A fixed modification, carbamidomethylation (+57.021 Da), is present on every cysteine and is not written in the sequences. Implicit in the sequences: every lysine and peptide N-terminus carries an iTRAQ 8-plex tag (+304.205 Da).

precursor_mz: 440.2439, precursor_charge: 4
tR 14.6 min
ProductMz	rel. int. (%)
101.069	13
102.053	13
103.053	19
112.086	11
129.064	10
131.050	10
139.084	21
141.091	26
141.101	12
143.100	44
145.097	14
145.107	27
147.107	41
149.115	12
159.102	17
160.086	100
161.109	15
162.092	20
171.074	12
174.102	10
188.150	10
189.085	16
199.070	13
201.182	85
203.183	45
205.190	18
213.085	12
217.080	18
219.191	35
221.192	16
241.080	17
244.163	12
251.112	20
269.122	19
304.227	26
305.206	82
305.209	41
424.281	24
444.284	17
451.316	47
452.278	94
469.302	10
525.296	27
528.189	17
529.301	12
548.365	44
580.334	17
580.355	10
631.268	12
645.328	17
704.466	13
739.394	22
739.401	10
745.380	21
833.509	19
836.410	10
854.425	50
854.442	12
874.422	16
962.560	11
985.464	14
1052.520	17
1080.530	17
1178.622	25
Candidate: FQESEERPK (high)
Mods: only the fixed ones; Chemical formula: C63[13C]14H124N20[15N]2O24; Calculated mass: 1756.9569 Da; Error: -5.9 ppm; Share of listed intensity explained: 27%; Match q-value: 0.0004; Source protein: Heat shock 70 kDa protein 4 (Hspa4, Q61316); Protein positions: 690-698; Organism: Mus musculus; Residues whose order the peaks leave open: none
Labelled peaks:
452.278	b1
451.316	y1
548.365	y2
305.209	intact tag
525.296	y6++
1178.622	y7
424.281	a1
833.509	y4
580.334	b2
645.328	b8-H2O++
704.466	y3
101.069	immonium Q
102.053	immonium E
962.560	y5
112.086	immonium R-NH3

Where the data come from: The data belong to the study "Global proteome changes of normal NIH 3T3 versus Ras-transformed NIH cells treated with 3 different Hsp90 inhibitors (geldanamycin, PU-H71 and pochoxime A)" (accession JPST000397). The biological material was derived from Mus musculus. The sample: material: cultured fibroblast cells; time: 24 h treatment; medium: DMEM with 10% fetal bovine serum; mixed in run: normal NIH-3T3 and Ras-transformed NIH-3T3 cells treated with vehicle (DMSO), geldanamycin, PU-H71 or pochoxime A. Peptides were produced with trypsin as the protease. The spectra were recorded on TripleTOF 5600.